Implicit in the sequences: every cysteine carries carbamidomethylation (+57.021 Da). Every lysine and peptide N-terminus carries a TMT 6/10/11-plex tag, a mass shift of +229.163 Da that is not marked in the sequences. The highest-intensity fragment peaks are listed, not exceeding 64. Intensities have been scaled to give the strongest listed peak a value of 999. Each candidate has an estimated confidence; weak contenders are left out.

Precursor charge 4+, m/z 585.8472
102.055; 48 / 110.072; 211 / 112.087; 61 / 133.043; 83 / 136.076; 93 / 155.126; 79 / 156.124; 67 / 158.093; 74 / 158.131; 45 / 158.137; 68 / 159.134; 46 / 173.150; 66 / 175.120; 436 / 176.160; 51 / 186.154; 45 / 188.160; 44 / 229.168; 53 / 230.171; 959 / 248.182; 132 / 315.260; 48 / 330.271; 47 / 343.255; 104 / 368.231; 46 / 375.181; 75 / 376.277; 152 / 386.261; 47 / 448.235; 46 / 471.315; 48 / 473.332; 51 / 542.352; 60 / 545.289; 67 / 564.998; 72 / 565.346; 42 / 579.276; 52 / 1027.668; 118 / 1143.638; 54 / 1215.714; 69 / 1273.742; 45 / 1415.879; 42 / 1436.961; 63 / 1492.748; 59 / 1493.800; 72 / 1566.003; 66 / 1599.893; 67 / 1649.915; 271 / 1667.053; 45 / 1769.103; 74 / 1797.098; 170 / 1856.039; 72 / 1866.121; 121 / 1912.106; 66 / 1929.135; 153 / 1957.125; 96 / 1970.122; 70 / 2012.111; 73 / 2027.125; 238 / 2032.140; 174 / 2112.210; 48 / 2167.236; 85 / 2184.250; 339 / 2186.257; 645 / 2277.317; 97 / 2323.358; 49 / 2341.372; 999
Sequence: LLKKHEETECPLR, 90%
Modified residues: only the fixed ones | Chemical formula: C95[13C]12H181N24[15N]3O28S | Calculated mass: 2339.3604 Da | Mass error: -0.3 ppm | Matched intensity: 28% | Bonds covered: 6 of 12 | From protein: TRAF-type zinc finger domain-containing protein 1 (TRAFD1, O14545) | Organism: Homo sapiens | Observed mass: 2339.360 Da | Residues whose order the peaks leave open: L2-E6, C10-L12
Assigned peaks:
m/z 230.171: cleaved tag
m/z 175.120: y1
m/z 110.072: imm. H
m/z 343.255: b1
m/z 133.043: imm. C(cam)
m/z 158.093: y1-NH3
m/z 545.289: y4
m/z 1566.003: b7
m/z 1436.961: b6
m/z 112.087: imm. R-NH3
m/z 315.260: a1
m/z 102.055: imm. E
m/z 368.231: y3-NH3
m/z 1667.053: b8

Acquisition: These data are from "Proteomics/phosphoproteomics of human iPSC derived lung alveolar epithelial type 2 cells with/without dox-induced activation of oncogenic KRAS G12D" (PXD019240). Sample origin: Homo sapiens. Sample details: strain: iPSC line with NKX2-1 GFP and SFTPC tdTomato reporters; material: iPSC-derived alveolar epithelial type 2 cells; genotype: doxycycline-inducible KRAS G12D in AAVS1; extract: whole proteome; tmt mix: doxycycline vs vehicle. Proteolytic enzyme: trypsin. MS/MS acquired on Q Exactive HF-X. Fragment peaks have been charge-reduced to 1+ wherever their charge could be determined.